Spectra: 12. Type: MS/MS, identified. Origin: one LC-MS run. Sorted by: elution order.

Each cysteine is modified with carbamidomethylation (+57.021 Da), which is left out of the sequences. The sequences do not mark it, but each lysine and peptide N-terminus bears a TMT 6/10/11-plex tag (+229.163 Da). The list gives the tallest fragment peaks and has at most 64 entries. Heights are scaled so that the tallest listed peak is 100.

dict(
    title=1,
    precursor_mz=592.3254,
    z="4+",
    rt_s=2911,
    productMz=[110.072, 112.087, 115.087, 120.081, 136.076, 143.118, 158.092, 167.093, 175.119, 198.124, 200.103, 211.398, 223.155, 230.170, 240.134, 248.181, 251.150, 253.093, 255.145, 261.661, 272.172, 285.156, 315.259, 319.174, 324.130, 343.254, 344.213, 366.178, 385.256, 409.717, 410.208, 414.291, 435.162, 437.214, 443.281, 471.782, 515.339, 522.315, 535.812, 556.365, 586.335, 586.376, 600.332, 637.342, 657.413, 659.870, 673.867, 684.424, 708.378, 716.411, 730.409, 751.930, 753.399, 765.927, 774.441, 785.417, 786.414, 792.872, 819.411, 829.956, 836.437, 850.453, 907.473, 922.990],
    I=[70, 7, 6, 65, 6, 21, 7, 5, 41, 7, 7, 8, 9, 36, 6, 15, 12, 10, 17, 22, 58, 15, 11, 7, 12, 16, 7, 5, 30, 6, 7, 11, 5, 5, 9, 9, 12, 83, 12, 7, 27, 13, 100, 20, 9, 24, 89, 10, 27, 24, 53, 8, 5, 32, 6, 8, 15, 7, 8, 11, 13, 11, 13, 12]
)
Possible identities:
  IATAAERQEFLAQADHLPR - 99%
Calculated mass: 2365.2705 Da
Observed mass: 2365.272 Da
Labelled peaks:
m/z 600.332: b9^2
m/z 673.867: b10^2
m/z 522.315: y4
m/z 110.072: imm. H
m/z 120.081: imm. F
m/z 272.172: y2
m/z 730.409: b11^2
m/z 175.119: y1
m/z 230.170: tag ion
m/z 765.927: b12^2
m/z 385.256: y3
m/z 708.378: y6
m/z 261.661: y4^2
m/z 637.342: y5
m/z 255.145: y2-NH3
m/z 343.254: b1
m/z 836.437: y7
m/z 907.473: y8
m/z 586.376: b4
m/z 251.150: int(HL)
m/z 535.812: b8^2
m/z 515.339: b3
m/z 324.130: int(ADH)
m/z 922.990: b15^2
m/z 315.259: a1
m/z 414.291: b2
m/z 829.956: b13^2
m/z 253.093: int(DH)
m/z 471.782: b7^2
m/z 657.413: b5
m/z 223.155: int(HL-CO)
m/z 819.411: y7-NH3
m/z 200.103: int(AQ)
m/z 410.208: y7-NH3^2
m/z 158.092: y1-NH3
m/z 319.174: y5^2
m/z 112.087: imm. R-NH3
m/z 409.717: y7-H2O^2
m/z 366.178: int(DHL)
m/z 437.214: int(ADHL)

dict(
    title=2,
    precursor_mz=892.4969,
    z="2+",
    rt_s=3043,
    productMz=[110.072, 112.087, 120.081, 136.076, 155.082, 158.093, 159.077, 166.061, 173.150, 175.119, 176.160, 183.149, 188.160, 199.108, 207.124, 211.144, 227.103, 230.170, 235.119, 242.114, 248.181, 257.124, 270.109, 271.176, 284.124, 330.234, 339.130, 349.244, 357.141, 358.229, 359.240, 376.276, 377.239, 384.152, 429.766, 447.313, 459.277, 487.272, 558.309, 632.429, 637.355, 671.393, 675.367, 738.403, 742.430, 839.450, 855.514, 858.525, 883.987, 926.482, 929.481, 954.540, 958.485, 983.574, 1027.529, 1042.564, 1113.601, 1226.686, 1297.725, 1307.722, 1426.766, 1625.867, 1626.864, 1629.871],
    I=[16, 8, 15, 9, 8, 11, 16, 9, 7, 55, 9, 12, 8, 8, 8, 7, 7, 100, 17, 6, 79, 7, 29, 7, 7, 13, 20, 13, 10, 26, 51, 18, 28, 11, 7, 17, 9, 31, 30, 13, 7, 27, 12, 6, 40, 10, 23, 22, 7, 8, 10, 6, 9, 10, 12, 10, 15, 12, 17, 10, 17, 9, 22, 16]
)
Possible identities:
  QEALAIQQQADALR - 99%
Calculated mass: 1782.9791 Da
Observed mass: 1782.979 Da
Labelled peaks:
m/z 230.170: tag ion
m/z 175.119: y1
m/z 359.240: y3
m/z 742.430: b5
m/z 487.272: b2
m/z 558.309: b3
m/z 671.393: b4
m/z 358.229: b1
m/z 855.514: b6
m/z 1297.725: y12
m/z 1426.766: y13
m/z 1113.601: y10
m/z 330.234: a1
m/z 1226.686: y11
m/z 158.093: y1-NH3
m/z 983.574: b7
m/z 929.481: y8
m/z 1042.564: y9
m/z 459.277: a2
m/z 112.087: imm. R-NH3
m/z 883.987: precursor-NH3^2
m/z 271.176: y2-NH3

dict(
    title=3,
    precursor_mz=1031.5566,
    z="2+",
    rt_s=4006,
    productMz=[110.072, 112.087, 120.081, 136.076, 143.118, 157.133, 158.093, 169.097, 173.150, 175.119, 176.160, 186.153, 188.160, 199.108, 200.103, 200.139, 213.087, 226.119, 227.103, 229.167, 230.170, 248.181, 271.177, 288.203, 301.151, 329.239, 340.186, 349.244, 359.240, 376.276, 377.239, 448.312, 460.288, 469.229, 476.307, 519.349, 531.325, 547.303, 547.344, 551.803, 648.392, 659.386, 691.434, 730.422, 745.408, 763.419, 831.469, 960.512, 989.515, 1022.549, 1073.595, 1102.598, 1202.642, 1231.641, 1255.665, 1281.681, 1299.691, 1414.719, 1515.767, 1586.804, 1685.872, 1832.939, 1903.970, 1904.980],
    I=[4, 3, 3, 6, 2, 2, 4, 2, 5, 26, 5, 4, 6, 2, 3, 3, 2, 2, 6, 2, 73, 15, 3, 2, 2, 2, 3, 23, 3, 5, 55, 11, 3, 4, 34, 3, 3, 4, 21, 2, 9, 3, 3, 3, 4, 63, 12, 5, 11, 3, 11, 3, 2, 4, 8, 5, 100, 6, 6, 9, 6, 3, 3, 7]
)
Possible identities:
  FVATDPELETAQATALR - 99%
Calculated mass: 2061.0945 Da
Observed mass: 2061.099 Da
Labelled peaks:
m/z 1299.691: y12
m/z 230.170: tag ion
m/z 763.419: b5
m/z 377.239: b1
m/z 476.307: b2
m/z 175.119: y1
m/z 349.244: a1
m/z 547.344: b3
m/z 831.469: y8
m/z 448.312: a2
m/z 989.515: b7
m/z 1073.595: y10
m/z 1586.804: y15
m/z 648.392: b4
m/z 1515.767: y14
m/z 1685.872: y16
m/z 227.103: int(PE)
m/z 1414.719: y13
m/z 960.512: y9
m/z 1281.681: y12-H2O
m/z 158.093: y1-NH3
m/z 1231.641: b9
m/z 469.229: int(PELE)
m/z 745.408: b5-H2O
m/z 271.177: y2-NH3
m/z 730.422: y7
m/z 531.325: y5
m/z 359.240: y3
m/z 120.081: imm. F
m/z 340.186: int(PEL)
m/z 1102.598: b8
m/z 519.349: a3
m/z 460.288: y4
m/z 200.103: int(AQ)
m/z 112.087: imm. R-NH3
m/z 659.386: y6
m/z 1022.549: precursor-H2O^2
m/z 199.108: int(PE-CO)
m/z 288.203: y2
m/z 1202.642: y11
m/z 301.151: int(TAQ)
m/z 213.087: int(DP)

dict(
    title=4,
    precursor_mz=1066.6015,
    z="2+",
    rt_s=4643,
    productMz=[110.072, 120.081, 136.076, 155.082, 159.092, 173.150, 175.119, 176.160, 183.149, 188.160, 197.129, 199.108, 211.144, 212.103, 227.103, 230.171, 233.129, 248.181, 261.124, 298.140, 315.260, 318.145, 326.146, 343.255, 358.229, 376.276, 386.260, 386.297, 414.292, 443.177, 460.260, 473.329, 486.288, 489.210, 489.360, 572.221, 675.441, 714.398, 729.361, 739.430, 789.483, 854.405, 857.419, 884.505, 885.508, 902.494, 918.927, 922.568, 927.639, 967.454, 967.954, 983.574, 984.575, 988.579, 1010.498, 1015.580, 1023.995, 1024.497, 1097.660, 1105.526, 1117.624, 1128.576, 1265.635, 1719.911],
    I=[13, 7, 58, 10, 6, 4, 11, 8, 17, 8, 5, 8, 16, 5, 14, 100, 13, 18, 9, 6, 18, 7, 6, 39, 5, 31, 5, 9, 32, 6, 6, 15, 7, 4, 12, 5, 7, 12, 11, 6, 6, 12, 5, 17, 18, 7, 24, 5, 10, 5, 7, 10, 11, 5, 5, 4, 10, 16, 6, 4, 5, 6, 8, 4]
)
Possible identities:
  LAPNNYIEAQNWLK - 99%
Calculated mass: 2131.1832 Da
Observed mass: 2131.188 Da
Labelled peaks:
m/z 230.171: tag ion
m/z 136.076: imm. Y
m/z 343.255: b1
m/z 414.292: b2
m/z 376.276: y1
m/z 315.260: a1
m/z 489.360: y2
m/z 386.297: a2
m/z 675.441: y3
m/z 902.494: b6
m/z 789.483: y4
m/z 739.430: b5
m/z 326.146: int(PNN)
m/z 159.092: imm. W
m/z 988.579: y6
m/z 1117.624: y7
m/z 489.210: int(PNNY)
m/z 1015.580: b7

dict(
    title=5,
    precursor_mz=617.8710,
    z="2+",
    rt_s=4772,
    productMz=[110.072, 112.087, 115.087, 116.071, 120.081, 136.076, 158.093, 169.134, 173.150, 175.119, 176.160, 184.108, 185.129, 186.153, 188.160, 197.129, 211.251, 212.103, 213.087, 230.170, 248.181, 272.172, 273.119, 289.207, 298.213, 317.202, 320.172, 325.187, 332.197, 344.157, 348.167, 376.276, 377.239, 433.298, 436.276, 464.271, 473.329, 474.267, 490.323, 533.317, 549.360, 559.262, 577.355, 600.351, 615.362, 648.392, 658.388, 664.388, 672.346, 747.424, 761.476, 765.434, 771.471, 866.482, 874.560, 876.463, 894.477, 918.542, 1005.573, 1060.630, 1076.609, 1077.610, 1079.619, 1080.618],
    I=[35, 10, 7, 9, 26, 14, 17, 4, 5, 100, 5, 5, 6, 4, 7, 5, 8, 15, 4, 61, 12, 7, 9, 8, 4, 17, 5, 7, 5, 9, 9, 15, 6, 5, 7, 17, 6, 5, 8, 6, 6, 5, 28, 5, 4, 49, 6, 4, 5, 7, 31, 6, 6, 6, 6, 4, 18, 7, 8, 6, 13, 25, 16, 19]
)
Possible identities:
  SFLALLADR - 99%
Calculated mass: 1233.7284 Da
Observed mass: 1233.727 Da
Labelled peaks:
m/z 175.119: y1
m/z 230.170: tag ion
m/z 648.392: b4
m/z 761.476: b5
m/z 577.355: b3
m/z 120.081: imm. F
m/z 464.271: b2
m/z 158.093: y1-NH3
m/z 317.202: b1
m/z 112.087: imm. R-NH3
m/z 273.119: y2-NH3
m/z 344.157: y3-NH3
m/z 289.207: a1
m/z 918.542: y8
m/z 436.276: a2
m/z 377.239: y7-H2O^2
m/z 874.560: b6
m/z 658.388: y6
m/z 549.360: a3
m/z 1060.630: b8
m/z 771.471: y7
m/z 185.129: int(LA)
m/z 474.267: y4
m/z 332.197: int(FLA)
m/z 298.213: int(LAL)

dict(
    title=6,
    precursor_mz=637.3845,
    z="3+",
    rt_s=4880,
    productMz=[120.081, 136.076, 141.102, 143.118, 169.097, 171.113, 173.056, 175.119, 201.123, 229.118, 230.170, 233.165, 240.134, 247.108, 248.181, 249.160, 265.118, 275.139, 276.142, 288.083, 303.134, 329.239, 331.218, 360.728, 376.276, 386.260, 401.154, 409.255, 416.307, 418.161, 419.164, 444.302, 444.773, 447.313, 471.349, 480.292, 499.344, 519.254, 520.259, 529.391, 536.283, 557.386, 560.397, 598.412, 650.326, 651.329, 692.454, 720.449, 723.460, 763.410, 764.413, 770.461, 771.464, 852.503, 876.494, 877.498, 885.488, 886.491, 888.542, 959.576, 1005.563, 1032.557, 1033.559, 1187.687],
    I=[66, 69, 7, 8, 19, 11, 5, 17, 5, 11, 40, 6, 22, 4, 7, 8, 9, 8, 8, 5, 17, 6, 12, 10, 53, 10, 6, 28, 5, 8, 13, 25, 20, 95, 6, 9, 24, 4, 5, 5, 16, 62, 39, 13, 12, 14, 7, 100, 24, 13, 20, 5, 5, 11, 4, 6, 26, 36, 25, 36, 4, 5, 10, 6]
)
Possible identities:
  TIIYPAAVEYLAK - 99%
Calculated mass: 1909.1330 Da
Observed mass: 1909.132 Da
Labelled peaks:
m/z 720.449: b4
m/z 447.313: y2
m/z 136.076: imm. Y
m/z 557.386: b3
m/z 376.276: y1
m/z 230.170: tag ion
m/z 560.397: y3
m/z 959.576: b7
m/z 888.542: b6
m/z 444.302: b2
m/z 723.460: y4
m/z 240.134: int(PAA)
m/z 169.097: int(PA)
m/z 331.218: b1
m/z 852.503: y5
m/z 229.118: int(VE)
m/z 171.113: int(AV)
m/z 143.118: int(AV-CO)
m/z 141.102: int(PA-CO)
m/z 692.454: a4
m/z 1187.687: b9
m/z 529.391: a3
m/z 201.123: int(VE-CO)
m/z 416.307: a2
Probable second peptide in the scan: VGLVGDDFIINPTYR/3 at m/z 636.68, with y1 175.119, b2 386.260, b3 499.344, y4 536.283, b4 598.412, y5 650.326, y6 763.410, b6 770.461, y7 876.494, b7 885.488, b8 1032.557

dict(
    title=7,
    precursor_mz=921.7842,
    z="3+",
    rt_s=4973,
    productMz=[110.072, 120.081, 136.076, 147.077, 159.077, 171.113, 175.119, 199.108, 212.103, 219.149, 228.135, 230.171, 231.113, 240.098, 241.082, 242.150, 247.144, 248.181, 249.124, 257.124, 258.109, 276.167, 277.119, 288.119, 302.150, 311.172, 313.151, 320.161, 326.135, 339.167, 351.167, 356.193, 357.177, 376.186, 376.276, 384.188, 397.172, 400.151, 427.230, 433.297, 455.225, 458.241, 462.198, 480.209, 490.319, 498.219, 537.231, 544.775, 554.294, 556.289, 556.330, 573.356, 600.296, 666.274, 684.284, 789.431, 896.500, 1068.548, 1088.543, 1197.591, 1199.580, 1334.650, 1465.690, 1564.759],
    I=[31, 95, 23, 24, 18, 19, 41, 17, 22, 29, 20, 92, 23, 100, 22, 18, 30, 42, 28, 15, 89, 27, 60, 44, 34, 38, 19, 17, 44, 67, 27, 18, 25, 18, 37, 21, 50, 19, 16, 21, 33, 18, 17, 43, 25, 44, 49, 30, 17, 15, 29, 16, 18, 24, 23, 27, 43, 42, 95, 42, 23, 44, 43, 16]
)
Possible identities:
  TQELDYPSGNDNVYNIYDGK - 90%
Calculated mass: 2762.3441 Da
Observed mass: 2762.331 Da
Labelled peaks:
m/z 1088.543: y17^2
m/z 230.171: tag ion
m/z 1334.650: b10
m/z 376.276: y1
m/z 136.076: imm. Y
m/z 433.297: y2
m/z 356.193: y4^2

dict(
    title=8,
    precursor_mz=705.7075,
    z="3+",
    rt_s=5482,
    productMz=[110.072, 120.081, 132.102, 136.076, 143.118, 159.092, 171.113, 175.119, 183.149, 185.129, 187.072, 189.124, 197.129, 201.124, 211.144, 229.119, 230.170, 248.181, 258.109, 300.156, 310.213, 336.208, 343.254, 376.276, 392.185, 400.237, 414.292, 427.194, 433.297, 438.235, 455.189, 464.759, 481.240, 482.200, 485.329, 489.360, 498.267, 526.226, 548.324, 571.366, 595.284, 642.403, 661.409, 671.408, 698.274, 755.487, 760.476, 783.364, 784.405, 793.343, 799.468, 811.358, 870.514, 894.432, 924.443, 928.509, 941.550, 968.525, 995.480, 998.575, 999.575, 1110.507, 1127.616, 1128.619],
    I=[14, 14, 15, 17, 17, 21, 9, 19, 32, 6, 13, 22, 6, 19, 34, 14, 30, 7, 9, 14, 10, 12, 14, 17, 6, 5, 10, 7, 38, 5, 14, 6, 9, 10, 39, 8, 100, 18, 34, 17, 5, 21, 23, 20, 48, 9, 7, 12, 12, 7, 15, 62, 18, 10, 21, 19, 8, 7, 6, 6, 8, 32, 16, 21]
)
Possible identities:
  LAAWQELTAAAFDPPER - 99%
Calculated mass: 2114.0999 Da
Observed mass: 2114.101 Da
Labelled peaks:
m/z 498.267: y4
m/z 485.329: b3
m/z 230.170: tag ion
m/z 159.092: imm. W
m/z 671.408: b4
m/z 175.119: y1
m/z 928.509: b6
m/z 799.468: b5
m/z 120.081: imm. F
m/z 343.254: b1
m/z 414.292: b2
m/z 481.240: y4-NH3
m/z 595.284: y5-H2O

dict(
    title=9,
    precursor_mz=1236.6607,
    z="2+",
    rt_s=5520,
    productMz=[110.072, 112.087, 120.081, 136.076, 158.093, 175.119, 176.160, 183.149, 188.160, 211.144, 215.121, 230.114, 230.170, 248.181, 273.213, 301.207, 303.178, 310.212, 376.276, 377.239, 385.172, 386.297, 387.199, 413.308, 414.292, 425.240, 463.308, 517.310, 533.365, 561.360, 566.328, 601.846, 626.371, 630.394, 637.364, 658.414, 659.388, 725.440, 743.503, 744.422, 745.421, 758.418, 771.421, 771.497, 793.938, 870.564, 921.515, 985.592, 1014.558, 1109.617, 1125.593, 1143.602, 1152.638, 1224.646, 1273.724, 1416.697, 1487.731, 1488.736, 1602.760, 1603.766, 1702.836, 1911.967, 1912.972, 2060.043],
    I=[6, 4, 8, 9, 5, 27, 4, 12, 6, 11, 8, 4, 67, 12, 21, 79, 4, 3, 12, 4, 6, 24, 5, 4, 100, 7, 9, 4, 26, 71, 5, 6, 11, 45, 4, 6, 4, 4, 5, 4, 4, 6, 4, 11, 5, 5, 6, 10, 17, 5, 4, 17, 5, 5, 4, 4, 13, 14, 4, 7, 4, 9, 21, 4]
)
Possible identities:
  ALFPIVDAASDEPTADLLTQR - 99%
Calculated mass: 2471.3111 Da
Observed mass: 2471.307 Da
Labelled peaks:
m/z 414.292: b2
m/z 301.207: b1
m/z 561.360: b3
m/z 230.170: tag ion
m/z 630.394: y5
m/z 175.119: y1
m/z 533.365: a3
m/z 386.297: a2
m/z 1912.972: y18 isotope
m/z 273.213: a1
m/z 1014.558: y9
m/z 1143.602: y10
m/z 1488.736: y14 isotope
m/z 1487.731: y14
m/z 183.149: int(PI-CO)
m/z 211.144: int(PI)
m/z 771.497: b5
m/z 985.592: b7
m/z 1911.967: y18
m/z 120.081: imm. F
m/z 425.240: int(PIVD)
m/z 1603.766: y15 isotope
m/z 385.172: int(PTAD)
m/z 658.414: b4
m/z 158.093: y1-NH3
m/z 870.564: b6
m/z 387.199: y3-NH3
m/z 743.503: a5
m/z 517.310: y4
m/z 1602.760: y15
m/z 1416.697: y13
m/z 230.114: int(TQ)
m/z 112.087: imm. R-NH3
m/z 303.178: y2
m/z 1125.593: y10-H2O
m/z 745.421: y6
m/z 310.212: int(PIV)

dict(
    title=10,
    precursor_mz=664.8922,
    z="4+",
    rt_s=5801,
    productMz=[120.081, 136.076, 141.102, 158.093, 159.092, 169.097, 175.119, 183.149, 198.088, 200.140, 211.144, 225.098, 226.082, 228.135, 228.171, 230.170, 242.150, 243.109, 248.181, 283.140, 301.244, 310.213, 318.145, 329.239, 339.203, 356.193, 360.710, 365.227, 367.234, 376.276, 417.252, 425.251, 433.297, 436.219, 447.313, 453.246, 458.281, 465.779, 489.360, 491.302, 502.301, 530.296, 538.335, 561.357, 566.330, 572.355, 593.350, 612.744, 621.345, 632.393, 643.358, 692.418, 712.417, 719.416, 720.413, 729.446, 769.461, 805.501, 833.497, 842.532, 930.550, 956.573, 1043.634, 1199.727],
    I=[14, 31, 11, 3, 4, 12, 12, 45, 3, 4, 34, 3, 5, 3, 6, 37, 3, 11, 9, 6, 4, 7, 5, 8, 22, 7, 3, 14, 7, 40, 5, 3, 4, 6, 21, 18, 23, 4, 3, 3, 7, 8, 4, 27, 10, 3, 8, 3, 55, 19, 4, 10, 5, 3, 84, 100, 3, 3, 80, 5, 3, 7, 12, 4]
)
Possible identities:
  VEYVLPLVGYPLQNLPANAK - 99%
Calculated mass: 2655.5406 Da
Observed mass: 2655.540 Da
Labelled peaks:
m/z 729.446: y5
m/z 720.413: b4
m/z 833.497: b5
m/z 621.345: b3
m/z 183.149: int(LP-CO)
m/z 376.276: y1
m/z 230.170: tag ion
m/z 211.144: int(LP)
m/z 136.076: imm. Y
m/z 561.357: y3
m/z 458.281: b2
m/z 339.203: int(PLQ)
m/z 447.313: y2
m/z 632.393: y4
m/z 453.246: int(PLQN)
m/z 365.227: y5^2
m/z 1043.634: b7
m/z 169.097: int(PA)
m/z 243.109: int(QN)
m/z 141.102: int(PA-CO)
m/z 692.418: a4
m/z 566.330: int(PLQNL)
m/z 530.296: int(PLVGY)
m/z 329.239: b1
m/z 593.350: a3
m/z 356.193: int(LQN)
m/z 310.213: int(VLP)
m/z 956.573: y7
m/z 367.234: int(PLVG)
m/z 283.140: int(PAN)
m/z 712.417: y5-NH3
m/z 842.532: y6
m/z 318.145: int(GYP)
m/z 1199.727: b9
m/z 200.140: int(NL-CO)
m/z 301.244: a1
m/z 242.150: int(LQ)
m/z 930.550: b6
m/z 805.501: a5
m/z 228.135: int(NL)

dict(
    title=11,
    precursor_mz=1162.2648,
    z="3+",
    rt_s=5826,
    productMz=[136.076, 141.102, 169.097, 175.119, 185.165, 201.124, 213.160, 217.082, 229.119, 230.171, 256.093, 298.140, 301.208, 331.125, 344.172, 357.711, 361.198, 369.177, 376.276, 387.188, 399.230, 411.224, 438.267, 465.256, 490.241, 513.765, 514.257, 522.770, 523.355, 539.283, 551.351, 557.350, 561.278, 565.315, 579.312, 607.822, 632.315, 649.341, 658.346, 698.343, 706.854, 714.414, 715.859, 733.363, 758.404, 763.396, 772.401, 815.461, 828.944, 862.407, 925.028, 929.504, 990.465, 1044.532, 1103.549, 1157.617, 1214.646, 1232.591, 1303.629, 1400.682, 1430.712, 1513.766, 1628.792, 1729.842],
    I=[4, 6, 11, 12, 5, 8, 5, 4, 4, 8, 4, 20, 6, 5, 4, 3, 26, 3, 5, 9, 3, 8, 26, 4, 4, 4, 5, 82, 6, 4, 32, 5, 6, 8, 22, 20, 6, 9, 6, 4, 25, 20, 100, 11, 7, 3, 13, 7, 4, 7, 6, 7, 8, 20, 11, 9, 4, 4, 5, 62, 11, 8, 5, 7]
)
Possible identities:
  AHIYTNDLGTDILVTDIPAELQETAAEWR - 99%
Calculated mass: 3483.7725 Da
Observed mass: 3483.773 Da
Labelled peaks:
m/z 715.859: b11^2
m/z 522.770: b7^2
m/z 1400.682: y12
m/z 551.351: b3
m/z 361.198: y2
m/z 438.267: b2
m/z 706.854: b11-H2O^2
m/z 579.312: b8^2
m/z 714.414: b4
m/z 607.822: b9^2
m/z 298.140: int(PAE)
m/z 1044.532: b7
m/z 772.401: b12^2
m/z 175.119: y1
m/z 733.363: y6
m/z 1103.549: y9
m/z 1430.712: b11
m/z 169.097: int(PA)
m/z 649.341: b10-H2O^2
m/z 1157.617: b8
m/z 387.188: int(DLGT)
m/z 990.465: y8
m/z 1513.766: y13
m/z 411.224: int(IPAE)
m/z 230.171: tag ion
m/z 201.124: int(VT)
m/z 929.504: b6
m/z 815.461: b5
m/z 862.407: y7
m/z 1729.842: y15
m/z 301.208: b1
m/z 141.102: int(PA-CO)
m/z 632.315: y5
m/z 658.346: b10^2
m/z 561.278: y4
m/z 523.355: a3
m/z 185.165: int(LV-CO)
m/z 331.125: int(TND)
m/z 514.257: b7-NH3^2
m/z 213.160: int(LV)
m/z 1628.792: y14
m/z 1303.629: y11
m/z 1232.591: y10
m/z 513.765: b7-H2O^2
m/z 229.119: int(DL)
m/z 490.241: y3
m/z 828.944: b13^2
m/z 217.082: int(TD)
m/z 465.256: b6^2
m/z 539.283: int(PAELQ)
m/z 1214.646: b9
m/z 136.076: imm. Y
m/z 344.172: y2-NH3
m/z 763.396: b12-H2O^2
m/z 399.230: b5-H2O^2
m/z 357.711: b4^2

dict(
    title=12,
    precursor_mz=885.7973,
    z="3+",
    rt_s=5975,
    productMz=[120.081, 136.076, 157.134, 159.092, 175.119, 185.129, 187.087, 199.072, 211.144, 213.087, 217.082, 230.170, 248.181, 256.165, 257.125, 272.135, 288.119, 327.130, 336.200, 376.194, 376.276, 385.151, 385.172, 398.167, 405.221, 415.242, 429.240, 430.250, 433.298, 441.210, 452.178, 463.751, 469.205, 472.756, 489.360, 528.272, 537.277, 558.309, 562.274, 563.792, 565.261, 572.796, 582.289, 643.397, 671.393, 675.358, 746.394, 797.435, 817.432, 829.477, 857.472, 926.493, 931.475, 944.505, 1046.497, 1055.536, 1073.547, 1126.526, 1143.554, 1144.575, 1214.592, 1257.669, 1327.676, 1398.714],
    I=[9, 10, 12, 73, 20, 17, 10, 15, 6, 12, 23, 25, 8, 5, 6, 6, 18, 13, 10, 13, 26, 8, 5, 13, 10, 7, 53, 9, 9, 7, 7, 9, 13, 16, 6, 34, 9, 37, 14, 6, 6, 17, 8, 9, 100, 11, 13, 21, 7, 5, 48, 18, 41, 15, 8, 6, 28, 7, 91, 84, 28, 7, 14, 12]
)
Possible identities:
  AEQLWSEAIALAPDNAALWSNR - 99%
Calculated mass: 2654.3656 Da
Observed mass: 2654.370 Da
Labelled peaks:
m/z 671.393: b4
m/z 1143.554: y10
m/z 1144.575: b8
m/z 159.092: imm. W
m/z 857.472: b5
m/z 931.475: y8
m/z 558.309: b3
m/z 1073.547: b7
m/z 1214.592: y11
m/z 230.170: tag ion
m/z 217.082: int(SE)
m/z 175.119: y1
m/z 926.493: b6-H2O
m/z 288.119: int(SEA)
m/z 185.129: int(AI)
m/z 199.072: int(SE-H2O)
m/z 944.505: b6
m/z 562.274: y4
m/z 1327.676: y12
m/z 327.130: int(PDN)
m/z 746.394: y6
m/z 376.194: y3
m/z 469.205: int(PDNAA)
m/z 398.167: int(APDN)
m/z 213.087: int(PD)
m/z 1398.714: y13
m/z 157.134: int(AI-CO)
m/z 675.358: y5
m/z 430.250: b2
m/z 643.397: a4
m/z 1046.497: y9
m/z 582.289: int(PDNAAL)
m/z 1126.526: y10-NH3
m/z 1257.669: b9
m/z 817.432: y7
m/z 1055.536: b7-H2O
m/z 257.125: int(NAA)
m/z 272.135: y2-NH3
m/z 256.165: int(AIA)
m/z 829.477: a5

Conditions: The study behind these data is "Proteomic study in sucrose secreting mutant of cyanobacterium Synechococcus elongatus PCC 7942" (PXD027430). The sample was obtained from Synechococcus elongatus PCC 7942 = FACHB-805. Recorded for this sample: strain: PCC 7942. Enzymatic digestion was performed using trypsin. The instrument used was Q Exactive HF.